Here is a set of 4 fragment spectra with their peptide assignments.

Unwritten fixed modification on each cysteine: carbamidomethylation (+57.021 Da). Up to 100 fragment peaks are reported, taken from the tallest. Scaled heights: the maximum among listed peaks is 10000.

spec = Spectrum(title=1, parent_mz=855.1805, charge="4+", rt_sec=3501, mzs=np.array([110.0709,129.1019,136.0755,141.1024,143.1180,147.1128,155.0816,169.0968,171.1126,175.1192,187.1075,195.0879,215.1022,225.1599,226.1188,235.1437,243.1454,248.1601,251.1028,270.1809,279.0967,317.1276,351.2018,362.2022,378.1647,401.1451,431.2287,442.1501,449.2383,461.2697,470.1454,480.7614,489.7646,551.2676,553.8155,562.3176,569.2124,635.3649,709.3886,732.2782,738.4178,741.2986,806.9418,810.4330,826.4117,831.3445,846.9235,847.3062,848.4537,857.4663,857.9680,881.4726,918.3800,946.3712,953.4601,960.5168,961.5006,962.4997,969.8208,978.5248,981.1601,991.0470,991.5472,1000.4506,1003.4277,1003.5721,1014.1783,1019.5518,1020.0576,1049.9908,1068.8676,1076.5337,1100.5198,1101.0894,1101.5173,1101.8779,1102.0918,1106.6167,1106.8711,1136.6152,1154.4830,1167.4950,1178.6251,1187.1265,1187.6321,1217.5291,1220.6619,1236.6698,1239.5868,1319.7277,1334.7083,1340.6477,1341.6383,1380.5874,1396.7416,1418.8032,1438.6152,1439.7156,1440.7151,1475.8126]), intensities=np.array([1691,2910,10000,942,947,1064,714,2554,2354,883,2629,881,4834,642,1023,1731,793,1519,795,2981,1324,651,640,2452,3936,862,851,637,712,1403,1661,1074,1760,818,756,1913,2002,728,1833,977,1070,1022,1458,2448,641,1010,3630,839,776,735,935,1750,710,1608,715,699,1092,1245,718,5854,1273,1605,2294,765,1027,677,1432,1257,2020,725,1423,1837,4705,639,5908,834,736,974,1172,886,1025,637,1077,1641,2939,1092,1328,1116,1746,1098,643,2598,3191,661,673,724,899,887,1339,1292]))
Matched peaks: y1 +K 147.1128 | y2 +T 248.1601 | y3 +N 362.2022 | y4 +V 461.2697 | y5 +T 562.3176 | y6 +F 709.3886 | y7 +T 810.4330 | y8 +A 881.4726 | y9 +P 978.5248 | y9 2+ 489.7646 | y10 +K 1106.6167 | y10 2+ 553.8155 | y11 +N 1220.6619 | y12 +V 1319.7277 | y13 +V 1418.8032 | y14 +G 1475.8126 | y14 2+ 738.4178 | y15 2+ +H 806.9418 | y16 2+ +T 857.4663 | y19 2+ +PGL 991.0470 | y20 2+ +G 1019.5518 | y21 2+ +Y 1101.0894 | y22 2+ +A 1136.6152 | y23 2+ +T 1187.1265 | y24 2+ +V 1236.6698 | y28 3+ 981.1601 | y29 3+ +V 1014.1783 | y31 3+ +DY 1106.8711 | b2 +VD 215.1022 | b3 +Y 378.1647 | b8 946.3712 | b11 +VTA 1217.5291 | b12 +Y 1380.5874 | b19 2+ 1000.4506 | b20 2+ +V 1049.9908 | y1-H2O 129.1019 | y9-H2O 960.5168 | y9-NH3 961.5006 | y9-H2O 2+ 480.7614 | y16-H2O 2+ 848.4537 | y23-NH3 2+ 1178.6251 | a2 187.1075 | a8 918.3800 | internal PA-CO 141.1024 | internal GL-CO 143.1180 | internal GP 155.0816 | internal PA 169.0968 | internal GL 171.1126 | internal GH 195.0879 | internal NK 243.1454 | internal DY-CO 251.1028 | internal DY 279.0967 | internal TFTV 449.2383 | internal N[Deamidated]CGH 470.1454 | immonium H 110.0709 | immonium Y 136.0755 | y16 2+ isotope 857.9680 | y9-NH3 isotope 962.4997 | y19 2+ isotope 991.5472 | y20 2+ isotope 1020.0576 | y23 2+ isotope 1187.6321
Possible sequences:
- VDYVN[Deamidated]CGHVTAYGPGLTHGVVNKPATFTVNTK (99%)
Matched intensity: 65%; Bond coverage: 26 of 31; Precursor neutral mass: 3416.693 Da

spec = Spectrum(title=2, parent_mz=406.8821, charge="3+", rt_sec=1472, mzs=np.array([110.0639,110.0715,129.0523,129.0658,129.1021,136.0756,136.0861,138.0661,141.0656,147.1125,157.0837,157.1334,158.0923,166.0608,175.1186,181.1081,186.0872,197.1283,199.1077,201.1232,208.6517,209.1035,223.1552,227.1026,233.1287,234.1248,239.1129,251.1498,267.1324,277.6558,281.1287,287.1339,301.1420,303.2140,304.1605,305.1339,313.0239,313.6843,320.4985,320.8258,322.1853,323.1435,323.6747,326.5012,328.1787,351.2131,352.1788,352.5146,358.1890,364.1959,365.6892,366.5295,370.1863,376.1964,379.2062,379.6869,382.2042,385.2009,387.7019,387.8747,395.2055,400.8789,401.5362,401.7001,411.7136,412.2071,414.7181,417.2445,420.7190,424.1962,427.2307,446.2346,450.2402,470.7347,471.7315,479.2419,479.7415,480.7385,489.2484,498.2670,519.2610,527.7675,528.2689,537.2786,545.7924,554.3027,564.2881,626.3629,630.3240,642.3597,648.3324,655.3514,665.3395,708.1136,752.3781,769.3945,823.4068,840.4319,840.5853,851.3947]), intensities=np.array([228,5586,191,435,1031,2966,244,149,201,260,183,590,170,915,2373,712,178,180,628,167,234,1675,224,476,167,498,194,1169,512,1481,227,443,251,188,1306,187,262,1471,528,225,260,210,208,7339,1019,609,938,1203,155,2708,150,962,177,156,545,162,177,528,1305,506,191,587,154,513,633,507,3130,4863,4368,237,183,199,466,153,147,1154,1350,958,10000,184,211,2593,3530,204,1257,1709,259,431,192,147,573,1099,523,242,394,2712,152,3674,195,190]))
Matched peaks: y1 +R 175.1186 | y2 +E 304.1605 | y3 +L 417.2445 | y4 +H 554.3027 | y4 2+ 277.6558 | y5 +T 655.3514 | y5 2+ 328.1787 | y6 +N 769.3945 | y6 2+ 385.2009 | y7 +A 840.4319 | y7 2+ 420.7190 | y8 2+ +H 489.2484 | y8 3+ 326.5012 | y9 2+ +I 545.7924 | y9 3+ 364.1959 | y10 3+ +A 387.8747 | b2 +GA 129.0658 | b4 +IH 379.2062 | b5 +A 450.2402 | b6 +N 564.2881 | b7 +T 665.3395 | b8 2+ +H 401.7001 | y1-NH3 158.0923 | y2-NH3 287.1339 | y4-NH3 537.2786 | y6-H2O 2+ 376.1964 | y7-NH3 823.4068 | y7-H2O 2+ 411.7136 | y7-NH3 2+ 412.2071 | y8-NH3 2+ 480.7385 | a4 351.2131 | parent-H2O 3+ 400.8789 | internal HA-CO 181.1081 | internal AN 186.0872 | internal HA 209.1035 | internal IH-CO 223.1552 | internal TH 239.1129 | internal IH 251.1498 | internal AIH 322.1853 | internal HAN 323.1435 | internal HANT 424.1962 | immonium H 110.0715
Possible sequences:
- GAIHANTHLER (99%)
Matched intensity: 65%; Bond coverage: 10 of 10; Precursor neutral mass: 1217.624 Da

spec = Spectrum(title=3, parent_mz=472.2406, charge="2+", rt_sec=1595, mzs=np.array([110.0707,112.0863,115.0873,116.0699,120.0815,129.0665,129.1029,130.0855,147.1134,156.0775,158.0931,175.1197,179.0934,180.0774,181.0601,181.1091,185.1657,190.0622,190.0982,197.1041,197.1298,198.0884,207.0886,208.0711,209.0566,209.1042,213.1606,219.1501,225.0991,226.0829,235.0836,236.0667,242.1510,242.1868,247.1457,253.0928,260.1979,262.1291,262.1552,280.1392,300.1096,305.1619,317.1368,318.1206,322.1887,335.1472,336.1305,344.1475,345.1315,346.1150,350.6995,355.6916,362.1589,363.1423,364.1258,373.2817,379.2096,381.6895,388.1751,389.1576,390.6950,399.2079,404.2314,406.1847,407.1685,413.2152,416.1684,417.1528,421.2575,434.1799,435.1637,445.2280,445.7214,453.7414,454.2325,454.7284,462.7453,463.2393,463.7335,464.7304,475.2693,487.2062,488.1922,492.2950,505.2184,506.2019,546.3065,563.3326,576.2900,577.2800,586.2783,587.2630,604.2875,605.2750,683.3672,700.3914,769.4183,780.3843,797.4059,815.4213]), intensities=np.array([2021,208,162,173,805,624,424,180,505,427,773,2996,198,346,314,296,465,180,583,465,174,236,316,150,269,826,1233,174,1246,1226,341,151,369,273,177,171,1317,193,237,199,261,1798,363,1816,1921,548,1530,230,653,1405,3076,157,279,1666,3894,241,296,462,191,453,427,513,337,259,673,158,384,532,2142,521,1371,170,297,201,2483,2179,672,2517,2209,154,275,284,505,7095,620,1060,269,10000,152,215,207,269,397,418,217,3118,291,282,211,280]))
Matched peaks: y1 +R 175.1197 | y2 +F 322.1887 | y3 +V 421.2575 | y4 +A 492.2950 | y5 +A 563.3326 | y6 +H 700.3914 | y6 2+ 350.6995 | y7 +N[Deamidated] 815.4213 | y1-NH3 158.0931 | y2-NH3 305.1619 | y3-NH3 404.2314 | y4-NH3 475.2693 | y5-NH3 546.3065 | y6-NH3 683.3672 | b2-H2O 226.0829 | b3-H2O 363.1423 | b3-NH3 364.1258 | b4-H2O 434.1799 | b4-NH3 435.1637 | b5-H2O 505.2184 | b5-NH3 506.2019 | b6-H2O 604.2875 | b6-NH3 605.2750 | parent-H2O 2+ 463.2393 | parent-NH3 2+ 463.7335 | internal HA-CO 181.1091 | internal HA 209.1042 | internal VF-CO 219.1501 | internal N[Deamidated]H-CO 225.0991 | internal AAV 242.1510 | internal VF 247.1457 | internal N[Deamidated]H 253.0928 | internal HAA 280.1392 | internal HAAV 379.2096 | immonium H 110.0707 | immonium R-NH3 112.0863 | immonium F 120.0815
Possible sequences:
- QN[Deamidated]HAAVFR (99%)
Matched intensity: 65%; Bond coverage: 7 of 7; Precursor neutral mass: 942.467 Da

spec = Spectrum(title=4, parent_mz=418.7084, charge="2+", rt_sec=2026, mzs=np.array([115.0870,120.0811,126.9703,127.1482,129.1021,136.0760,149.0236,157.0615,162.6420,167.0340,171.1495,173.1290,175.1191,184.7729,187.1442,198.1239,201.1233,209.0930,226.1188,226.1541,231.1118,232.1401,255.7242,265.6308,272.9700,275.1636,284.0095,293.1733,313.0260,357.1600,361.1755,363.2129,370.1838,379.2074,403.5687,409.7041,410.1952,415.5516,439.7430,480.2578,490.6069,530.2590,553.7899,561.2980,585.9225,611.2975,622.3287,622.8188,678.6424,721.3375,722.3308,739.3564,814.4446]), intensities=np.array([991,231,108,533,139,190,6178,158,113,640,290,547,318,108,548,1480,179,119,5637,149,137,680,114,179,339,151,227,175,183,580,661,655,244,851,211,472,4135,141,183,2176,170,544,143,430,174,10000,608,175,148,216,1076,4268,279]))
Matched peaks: y1 +R 175.1191 | y2 +G 232.1401 | y3 +F 379.2074 | y4 +T 480.2578 | y5 +M 611.2975 | y6 +Q 739.3564 | y6 2+ 370.1838 | b2 +PQ 226.1188 | b3 +M 357.1600 | y6-H2O 721.3375 | y6-NH3 722.3308 | y6-H2O 2+ 361.1755 | b2-NH3 209.0930 | a2 198.1239 | parent-H2O 2+ 409.7041 | parent-NH3 2+ 410.1952 | immonium F 120.0811
Possible sequences:
- PQMTFGR (99%)
Matched intensity: 67%; Bond coverage: 6 of 6; Precursor neutral mass: 835.402 Da

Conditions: The material is from Homo sapiens. Note that fragmentation was by HCD.